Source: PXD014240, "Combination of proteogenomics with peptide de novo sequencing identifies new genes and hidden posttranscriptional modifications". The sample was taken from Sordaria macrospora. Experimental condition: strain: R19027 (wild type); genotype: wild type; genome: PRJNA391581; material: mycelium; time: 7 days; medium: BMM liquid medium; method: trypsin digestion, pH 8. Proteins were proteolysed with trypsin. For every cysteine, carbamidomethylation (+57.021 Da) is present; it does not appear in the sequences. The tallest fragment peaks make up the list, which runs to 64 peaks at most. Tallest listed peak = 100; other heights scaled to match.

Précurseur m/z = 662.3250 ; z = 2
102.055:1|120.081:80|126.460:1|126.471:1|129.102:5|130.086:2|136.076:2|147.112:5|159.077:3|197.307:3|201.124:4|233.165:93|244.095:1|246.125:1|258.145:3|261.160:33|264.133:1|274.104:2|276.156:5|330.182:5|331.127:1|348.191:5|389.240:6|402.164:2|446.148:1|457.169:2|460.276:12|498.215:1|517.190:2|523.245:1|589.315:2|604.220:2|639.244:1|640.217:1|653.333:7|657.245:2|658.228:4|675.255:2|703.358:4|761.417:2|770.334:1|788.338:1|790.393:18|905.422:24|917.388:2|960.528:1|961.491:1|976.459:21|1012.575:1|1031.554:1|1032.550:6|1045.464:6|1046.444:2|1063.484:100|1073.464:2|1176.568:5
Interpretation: FLSADSNEALEK
Match confidence: high
Next best: none in contention
Modified residues: none | Precursor error: +0.0 ppm | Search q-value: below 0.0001 | Source protein: Mevalonate kinase (SMACR_03091, A0A8S8ZBY9) | Protein positions: 495-506 | Species: Sordaria macrospora | Observed mass: 1322.635 Da | Order not fixed by the main ion series: none
Marked peaks:
102.055:1 imm. E|120.081:80 imm. F|126.460:1 unassigned|126.471:1 unassigned|129.102:5 y1-H2O|130.086:2 y1-NH3|136.076:2 unassigned|147.112:5 y1|159.077:3 int. SA|197.307:3 unassigned|201.124:4 int. LS|233.165:93 a2|244.095:1 int. NE|246.125:1 unassigned|258.145:3 y2-H2O|261.160:33 b2|264.133:1 unassigned|274.104:2 int. SAD|276.156:5 y2|330.182:5 b3-H2O|331.127:1 int. SNE|348.191:5 b3|389.240:6 y3|402.164:2 int. SNEA|446.148:1 int. DSNE|457.169:2 unassigned|460.276:12 y4|498.215:1 unassigned|517.190:2 unassigned|523.245:1 y10-H2O 2+|589.315:2 y5|604.220:2 unassigned|639.244:1 unassigned|640.217:1 unassigned|653.333:7 unassigned|657.245:2 unassigned|658.228:4 unassigned|675.255:2 unassigned|703.358:4 y6|761.417:2 unassigned|770.334:1 unassigned|788.338:1 unassigned|790.393:18 y7|905.422:24 y8|917.388:2 b9-H2O|960.528:1 unassigned|961.491:1 unassigned|976.459:21 y9|1012.575:1 unassigned|1031.554:1 unassigned|1032.550:6 unassigned|1045.464:6 y10-H2O|1046.444:2 unassigned|1063.484:100 y10|1073.464:2 unassigned|1176.568:5 y11